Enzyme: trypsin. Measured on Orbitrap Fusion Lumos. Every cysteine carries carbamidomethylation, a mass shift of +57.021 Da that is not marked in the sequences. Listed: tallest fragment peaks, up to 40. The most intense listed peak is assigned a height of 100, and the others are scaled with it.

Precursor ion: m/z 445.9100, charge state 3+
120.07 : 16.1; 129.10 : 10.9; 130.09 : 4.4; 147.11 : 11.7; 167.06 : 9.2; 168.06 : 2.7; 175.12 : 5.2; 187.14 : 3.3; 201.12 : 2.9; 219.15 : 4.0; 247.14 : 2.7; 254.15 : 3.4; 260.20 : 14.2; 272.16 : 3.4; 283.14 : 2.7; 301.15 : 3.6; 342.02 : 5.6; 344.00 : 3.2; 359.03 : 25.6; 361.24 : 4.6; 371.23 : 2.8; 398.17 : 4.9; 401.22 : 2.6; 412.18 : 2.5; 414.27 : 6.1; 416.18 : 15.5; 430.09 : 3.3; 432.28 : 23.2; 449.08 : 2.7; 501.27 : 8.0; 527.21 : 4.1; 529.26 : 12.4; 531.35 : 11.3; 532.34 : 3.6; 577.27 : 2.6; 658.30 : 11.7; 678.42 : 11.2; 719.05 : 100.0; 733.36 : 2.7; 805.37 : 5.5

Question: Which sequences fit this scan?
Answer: DGKDIEFVATIK
Confidence in the match: 0.99
Also possible: none

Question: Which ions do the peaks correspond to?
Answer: 147.11 y1; 260.20 y2; 361.24 y3; 432.28 y4; 531.35 y5; 678.42 y6; 301.15 b3; 416.18 b4; 529.26 b5; 658.30 b6; 805.37 b7; 129.10 y1-H2O; 130.09 y1-NH3; 414.27 y4-H2O; 283.14 b3-H2O; 398.17 b4-H2O; 501.27 a5

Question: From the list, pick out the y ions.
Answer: y1, y2, y3, y4, y5 and y6.